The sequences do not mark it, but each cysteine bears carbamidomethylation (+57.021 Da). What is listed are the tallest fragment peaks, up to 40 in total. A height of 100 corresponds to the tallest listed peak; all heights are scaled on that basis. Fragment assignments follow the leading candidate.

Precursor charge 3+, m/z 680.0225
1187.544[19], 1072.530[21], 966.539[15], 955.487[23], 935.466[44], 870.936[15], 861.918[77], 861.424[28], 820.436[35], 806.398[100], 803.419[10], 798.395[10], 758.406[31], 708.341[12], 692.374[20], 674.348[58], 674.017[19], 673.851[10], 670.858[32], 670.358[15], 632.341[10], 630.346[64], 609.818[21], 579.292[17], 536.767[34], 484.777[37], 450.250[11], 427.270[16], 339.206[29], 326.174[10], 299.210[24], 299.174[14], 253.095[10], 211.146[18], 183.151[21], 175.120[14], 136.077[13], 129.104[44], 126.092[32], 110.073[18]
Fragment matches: 806.398 -> y13++, 861.918 -> y14-NH3++, 674.348 -> parent-NH3+++, 935.466 -> y7, 820.436 -> y6, 536.767 -> y8++, 861.424 -> y14-H2O++, 299.210 -> b2, 1072.530 -> y8, 609.818 -> b10++, 692.374 -> y5, 1187.544 -> y9, 674.017 -> parent-H2O+++, 110.073 -> immonium H, 579.292 -> y4, 427.270 -> b3, 966.539 -> b8, 175.120 -> y1, 708.341 -> y11++, 450.250 -> y3, 803.419 -> y6-NH3, 673.851 -> b11++, 326.174 -> int PVE, 253.095 -> int DH
Peptide call: [+42.0106]-KKQPVEVDHDQLEQFR
Posterior probability: 65%
Could also be: KK[+42.0106]QPVEVDHDQLEQFR (prob. 35%)
The doubt is over which residue is modified.
Protein's organism: Homo sapiens

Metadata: Derived from Homo sapiens. Spectra were acquired by HCD fragmentation.